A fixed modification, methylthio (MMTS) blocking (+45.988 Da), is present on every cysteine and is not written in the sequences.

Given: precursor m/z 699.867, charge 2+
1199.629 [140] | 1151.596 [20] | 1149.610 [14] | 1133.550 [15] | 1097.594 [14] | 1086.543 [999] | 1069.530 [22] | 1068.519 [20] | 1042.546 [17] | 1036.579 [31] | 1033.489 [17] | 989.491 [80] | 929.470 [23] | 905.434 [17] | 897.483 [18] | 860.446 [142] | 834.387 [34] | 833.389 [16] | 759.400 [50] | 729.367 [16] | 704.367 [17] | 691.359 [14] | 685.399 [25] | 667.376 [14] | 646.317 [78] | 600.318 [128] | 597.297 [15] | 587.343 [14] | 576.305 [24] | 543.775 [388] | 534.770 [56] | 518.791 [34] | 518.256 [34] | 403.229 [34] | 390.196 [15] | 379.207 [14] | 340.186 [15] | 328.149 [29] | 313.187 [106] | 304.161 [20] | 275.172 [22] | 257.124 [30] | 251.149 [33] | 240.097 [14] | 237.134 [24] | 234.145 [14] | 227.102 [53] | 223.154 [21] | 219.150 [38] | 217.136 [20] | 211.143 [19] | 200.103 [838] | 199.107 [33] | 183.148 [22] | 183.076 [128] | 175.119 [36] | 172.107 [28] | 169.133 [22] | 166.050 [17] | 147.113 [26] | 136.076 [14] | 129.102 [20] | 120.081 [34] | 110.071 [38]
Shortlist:
#1 AQLPETIQDVER	0.99
PTMs: none | Molecular formula: C59H99N17O22 | Explained intensity: 80% | Backbone bonds with an ion: 10 of 11 | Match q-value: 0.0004 | Protein: Solute carrier family 22 member 7 (Slc22a7, Q5RLM2) | Location: 516-527 | Organism: Rattus norvegicus | Observed mass: 1397.719 Da | Order taken from the database: A1-Q2
What each peak is:
175.119,y1
304.161,y2
403.229,y3
518.256,y4
646.317,y5
759.400,y6
860.446,y7
989.491,y8
1086.543,y9
543.775,y9++
1199.629,y10
600.318,y10++
200.103,b2
313.187,b3
534.770,y9-H2O++
183.076,b2-NH3
172.107,a2
183.148,int. LP-CO
199.107,int. PE-CO
211.143,int. LP
227.102,int. PE
328.149,int. PET
340.186,int. LPE

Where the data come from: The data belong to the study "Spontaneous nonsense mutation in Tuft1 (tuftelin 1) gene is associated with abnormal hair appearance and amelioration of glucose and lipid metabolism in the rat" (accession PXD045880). Sample organism: Rattus norvegicus. Experimental condition: strain: BXH6 recombinant inbred; material: liver; genotype: wild type. Proteins were cut into peptides with trypsin. Instrument: Orbitrap Exploris 480, HCD.